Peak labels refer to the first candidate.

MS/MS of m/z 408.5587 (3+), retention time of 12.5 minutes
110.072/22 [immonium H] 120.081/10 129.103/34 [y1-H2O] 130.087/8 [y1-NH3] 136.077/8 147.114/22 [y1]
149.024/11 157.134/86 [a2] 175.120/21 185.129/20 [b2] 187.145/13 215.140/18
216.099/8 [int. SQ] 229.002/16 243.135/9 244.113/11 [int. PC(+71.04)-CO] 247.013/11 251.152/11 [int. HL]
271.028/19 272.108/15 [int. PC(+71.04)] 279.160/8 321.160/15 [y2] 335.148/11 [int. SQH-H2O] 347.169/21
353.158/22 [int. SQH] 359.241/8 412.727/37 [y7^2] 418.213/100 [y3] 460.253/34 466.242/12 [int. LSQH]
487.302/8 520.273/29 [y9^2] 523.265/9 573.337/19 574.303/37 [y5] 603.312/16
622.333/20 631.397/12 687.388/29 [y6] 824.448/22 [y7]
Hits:
- ALSQHLGVPC(+71.04)K (confidence 0.90)
Modified residues: propionamide on C10
Molecular formula: C53H90N16O15S
Calculated monoisotopic mass: 1222.6492 Da
Matched intensity: 65%
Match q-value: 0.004
Observed mass: 1222.654 Da

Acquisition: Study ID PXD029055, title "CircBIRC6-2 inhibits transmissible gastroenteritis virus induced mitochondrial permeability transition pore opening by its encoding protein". Sample: Sus scrofa domesticus. Sample details: strain: IPEC-J2; material: cells; genotype: overexpression of Flag-BIRC6-236aa; treatment: TGEV infection; dose: 1 MOI; time: 12 h after infection; extract: anti-Flag immunoprecipitate. Cleaved with trypsin. Acquisition details: instrument Orbitrap Fusion Lumos, fragmentation HCD.